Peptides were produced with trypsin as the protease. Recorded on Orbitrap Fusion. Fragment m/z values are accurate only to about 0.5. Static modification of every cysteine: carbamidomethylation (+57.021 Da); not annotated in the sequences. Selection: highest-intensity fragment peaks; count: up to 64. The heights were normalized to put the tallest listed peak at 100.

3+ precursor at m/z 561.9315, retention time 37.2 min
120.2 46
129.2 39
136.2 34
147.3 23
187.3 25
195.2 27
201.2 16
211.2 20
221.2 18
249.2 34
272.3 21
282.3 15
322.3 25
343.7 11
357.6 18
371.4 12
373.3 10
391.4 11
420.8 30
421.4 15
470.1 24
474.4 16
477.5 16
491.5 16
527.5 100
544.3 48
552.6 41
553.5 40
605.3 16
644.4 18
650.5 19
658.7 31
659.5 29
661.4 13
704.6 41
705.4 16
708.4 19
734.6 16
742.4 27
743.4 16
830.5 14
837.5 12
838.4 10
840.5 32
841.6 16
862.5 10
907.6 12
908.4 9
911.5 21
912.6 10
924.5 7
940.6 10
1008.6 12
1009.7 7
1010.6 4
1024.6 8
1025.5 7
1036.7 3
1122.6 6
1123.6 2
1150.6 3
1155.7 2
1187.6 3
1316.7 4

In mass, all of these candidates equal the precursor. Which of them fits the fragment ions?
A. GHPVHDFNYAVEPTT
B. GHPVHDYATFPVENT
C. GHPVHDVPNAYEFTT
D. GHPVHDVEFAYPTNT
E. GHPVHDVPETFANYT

GHPVHDVPNAYEFTT, labeled C. The counts of b and y ions that match are 5 for A, 5 for B, 12 for C, 6 for D and 7 for E.

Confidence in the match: 0.99
Peak labels: 136.2 (Y immonium), 658.7 (b12(2+)), 742.4 (b7), 195.2 (b2), 322.3 (b6(2+)), 221.2 (y2), 743.4 (b7 isotope), 477.5 (b9(2+)), 391.4 (b4), 373.3 (b4-18), 1024.6 (b10), 924.5 (y8-18), 1025.5 (b10 isotope), 1316.7 (b12), 1187.6 (b11)